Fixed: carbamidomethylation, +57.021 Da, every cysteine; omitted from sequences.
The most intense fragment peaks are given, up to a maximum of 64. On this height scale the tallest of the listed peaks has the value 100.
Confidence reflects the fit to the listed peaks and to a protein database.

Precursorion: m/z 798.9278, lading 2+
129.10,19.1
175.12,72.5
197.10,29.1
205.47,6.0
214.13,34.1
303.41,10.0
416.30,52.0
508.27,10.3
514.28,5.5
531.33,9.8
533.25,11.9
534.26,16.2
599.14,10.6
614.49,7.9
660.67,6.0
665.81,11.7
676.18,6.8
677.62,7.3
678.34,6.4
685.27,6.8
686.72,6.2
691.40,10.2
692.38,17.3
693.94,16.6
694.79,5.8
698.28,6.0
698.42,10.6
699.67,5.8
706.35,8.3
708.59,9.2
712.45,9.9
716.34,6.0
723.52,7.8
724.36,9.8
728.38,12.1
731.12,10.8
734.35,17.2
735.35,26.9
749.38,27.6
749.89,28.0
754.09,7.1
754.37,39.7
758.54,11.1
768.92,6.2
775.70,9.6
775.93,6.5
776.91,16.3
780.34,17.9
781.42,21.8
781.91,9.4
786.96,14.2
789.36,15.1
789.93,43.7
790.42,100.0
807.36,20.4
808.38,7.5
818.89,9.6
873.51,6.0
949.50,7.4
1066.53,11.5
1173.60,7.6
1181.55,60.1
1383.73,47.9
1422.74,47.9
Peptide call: GRPISHSTTEDLKR (strong)
Modified residues: none; Theoretical neutral mass: 1595.8380 Da; Precursor mass error: +1.9 ppm; Share of listed intensity explained: 42%; Bonds covered: 6 of 13; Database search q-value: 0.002; Protein: ESF1 homolog (ESF1, Q9H501); Protein positions: 57-70; Precursor neutral mass: 1595.841 Da
Ion assignments:
m/z 790.42: precursor-NH3++
m/z 175.12: y1
m/z 1181.55: b11
m/z 416.30: y3
m/z 1383.73: y12
m/z 1422.74: b13
m/z 214.13: b2
m/z 197.10: b2-NH3
m/z 1066.53: b10
m/z 531.33: y4
m/z 1173.60: y10
m/z 949.50: y8

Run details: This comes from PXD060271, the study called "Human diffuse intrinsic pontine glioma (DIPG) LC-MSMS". Sample: Homo sapiens. Proteins were digested with trypsin. The instrument in this experiment was Q Exactive HF; ions were fragmented by HCD.